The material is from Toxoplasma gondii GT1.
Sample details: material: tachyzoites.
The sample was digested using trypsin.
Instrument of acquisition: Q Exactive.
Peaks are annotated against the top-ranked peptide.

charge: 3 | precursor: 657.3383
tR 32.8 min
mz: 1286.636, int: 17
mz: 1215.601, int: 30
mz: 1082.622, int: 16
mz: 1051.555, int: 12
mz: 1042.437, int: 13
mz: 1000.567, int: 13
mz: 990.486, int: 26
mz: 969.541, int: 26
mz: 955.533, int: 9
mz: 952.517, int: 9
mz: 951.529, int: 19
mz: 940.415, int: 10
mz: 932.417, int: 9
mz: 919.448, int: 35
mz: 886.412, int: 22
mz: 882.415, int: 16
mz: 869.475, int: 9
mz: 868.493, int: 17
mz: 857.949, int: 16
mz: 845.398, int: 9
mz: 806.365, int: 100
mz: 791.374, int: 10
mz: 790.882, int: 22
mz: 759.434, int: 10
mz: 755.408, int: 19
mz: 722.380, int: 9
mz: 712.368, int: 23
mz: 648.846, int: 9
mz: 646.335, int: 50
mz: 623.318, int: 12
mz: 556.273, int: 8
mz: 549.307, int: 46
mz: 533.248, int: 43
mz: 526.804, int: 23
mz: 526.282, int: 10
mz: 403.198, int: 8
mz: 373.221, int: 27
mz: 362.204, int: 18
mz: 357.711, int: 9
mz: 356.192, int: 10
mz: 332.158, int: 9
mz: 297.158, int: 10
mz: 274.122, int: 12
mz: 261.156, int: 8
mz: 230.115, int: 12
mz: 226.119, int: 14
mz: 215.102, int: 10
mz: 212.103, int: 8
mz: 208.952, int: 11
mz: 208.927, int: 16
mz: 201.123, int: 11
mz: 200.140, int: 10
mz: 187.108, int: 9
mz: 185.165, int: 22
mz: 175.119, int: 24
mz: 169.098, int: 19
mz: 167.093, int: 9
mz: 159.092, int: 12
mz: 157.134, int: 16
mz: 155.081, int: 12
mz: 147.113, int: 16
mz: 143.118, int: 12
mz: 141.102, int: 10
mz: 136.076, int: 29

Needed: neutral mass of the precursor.
Applying (m/z − 1.00728) × 3 yields 1968.993 Da.

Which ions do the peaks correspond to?
175.119 y1 +R; 373.221 y3 +PT; 533.248 y4 +C(cam); 646.335 y5 +L; 806.365 y6 +C(cam); 919.448 y7 +L; 990.486 y8 +A; 1215.601 y10 +PQ; 1286.636 y11 +A; 215.102 b2 +VD; 556.273 b5 +NNL; 755.408 b7 +KA; 1051.555 b10 +PQA; 526.282 b10++; 356.192 y3-NH3; 790.882 b14-NH3++; 187.108 a2; 141.102 internal AP-CO; 169.098 internal AP; 200.140 internal KA; 226.119 internal PQ; 274.122 internal LC(cam); 297.158 internal APQ

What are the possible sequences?
VDNNLKAPQALC(cam)LC(cam)PTR
Confidence: almost certain, 99%

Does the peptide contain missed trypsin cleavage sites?
Uncut after K6; total 1.